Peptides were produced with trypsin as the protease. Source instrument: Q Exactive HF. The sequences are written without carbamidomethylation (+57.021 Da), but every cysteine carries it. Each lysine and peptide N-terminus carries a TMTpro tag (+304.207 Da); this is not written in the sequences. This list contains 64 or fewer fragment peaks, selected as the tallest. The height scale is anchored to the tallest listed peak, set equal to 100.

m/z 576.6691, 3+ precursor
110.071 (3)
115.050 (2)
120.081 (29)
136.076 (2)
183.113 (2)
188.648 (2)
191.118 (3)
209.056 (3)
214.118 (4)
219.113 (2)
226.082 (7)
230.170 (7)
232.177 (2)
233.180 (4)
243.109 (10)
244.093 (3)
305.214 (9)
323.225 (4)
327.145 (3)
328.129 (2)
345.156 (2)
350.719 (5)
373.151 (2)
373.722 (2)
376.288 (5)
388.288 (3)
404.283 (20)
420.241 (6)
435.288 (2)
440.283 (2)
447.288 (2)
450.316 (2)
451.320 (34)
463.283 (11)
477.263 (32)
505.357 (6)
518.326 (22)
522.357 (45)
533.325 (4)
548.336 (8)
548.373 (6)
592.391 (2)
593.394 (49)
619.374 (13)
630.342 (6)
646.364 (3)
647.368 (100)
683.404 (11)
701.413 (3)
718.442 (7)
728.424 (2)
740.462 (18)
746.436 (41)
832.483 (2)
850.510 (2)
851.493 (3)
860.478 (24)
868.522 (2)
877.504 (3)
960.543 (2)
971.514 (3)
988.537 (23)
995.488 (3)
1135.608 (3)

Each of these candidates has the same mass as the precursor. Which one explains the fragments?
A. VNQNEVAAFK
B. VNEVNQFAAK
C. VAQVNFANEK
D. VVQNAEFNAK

Answer B: VNEVNQFAAK. Ion types: b and y; matched: 5 for A, 12 for B, 2 for C and 3 for D.

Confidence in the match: 99%
Marked peaks: [(120.081, "imm. F"), (191.118, "internal-FA-CO"), (214.118, "internal-VN"), (219.113, "internal-FA"), (226.082, "internal-NE-H2O"), (243.109, "internal-NQ"), (244.093, "internal-NE"), (305.214, "intact tag"), (376.288, "a1"), (404.283, "b1"), (451.320, "y1"), (518.326, "b2"), (522.357, "y2"), (593.394, "y3"), (619.374, "a3"), (630.342, "b3-NH3"), (647.368, "b3"), (718.442, "a4"), (728.424, "b4-H2O"), (740.462, "y4"), (746.436, "b4"), (832.483, "a5"), (851.493, "y5-NH3"), (860.478, "b5"), (868.522, "y5"), (960.543, "a6"), (971.514, "b6-NH3"), (988.537, "b6"), (1135.608, "b7")]